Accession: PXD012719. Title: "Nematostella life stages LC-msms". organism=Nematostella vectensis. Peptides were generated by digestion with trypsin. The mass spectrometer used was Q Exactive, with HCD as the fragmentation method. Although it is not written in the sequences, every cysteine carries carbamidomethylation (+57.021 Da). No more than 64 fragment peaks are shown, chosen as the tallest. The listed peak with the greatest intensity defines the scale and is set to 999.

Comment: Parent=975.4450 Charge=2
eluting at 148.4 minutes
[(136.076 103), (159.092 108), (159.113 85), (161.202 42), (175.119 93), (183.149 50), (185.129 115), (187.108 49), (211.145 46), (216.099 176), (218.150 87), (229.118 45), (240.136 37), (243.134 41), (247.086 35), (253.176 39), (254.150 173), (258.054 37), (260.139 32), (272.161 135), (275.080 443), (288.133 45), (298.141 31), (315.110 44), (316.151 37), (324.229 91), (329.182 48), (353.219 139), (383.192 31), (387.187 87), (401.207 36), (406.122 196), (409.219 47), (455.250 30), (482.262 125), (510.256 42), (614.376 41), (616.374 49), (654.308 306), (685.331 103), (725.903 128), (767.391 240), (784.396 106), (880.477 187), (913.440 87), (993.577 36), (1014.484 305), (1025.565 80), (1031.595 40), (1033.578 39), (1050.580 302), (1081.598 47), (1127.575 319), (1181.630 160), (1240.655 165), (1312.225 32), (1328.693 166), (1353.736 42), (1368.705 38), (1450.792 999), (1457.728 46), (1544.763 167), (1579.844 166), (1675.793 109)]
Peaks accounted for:
y2 +AK: 218.150
y4 +YE: 510.256
y6 +GS: 654.308
y7 +L: 767.391
y8 +I: 880.477
y10 +GL: 1050.580
y11 +M: 1181.630
y12 +F: 1328.693
y13 +E: 1457.728
y14 +S: 1544.763
y15 +M: 1675.793
b2 +NC: 275.080
b3 +M: 406.122
y3-18: 329.182
b2-17: 258.054
a2: 247.086
Imm-Y: 136.076
Peptide candidates:
1. NCMSEFMGLILGSYEAK, probability 0.99
Theoretical neutral mass: 1948.8733 Da
Precursor error: +1.1 ppm
Order not fixed by the main ion series: N1-C2, G8-L9, G12-S13, Y14-E15, A16-K17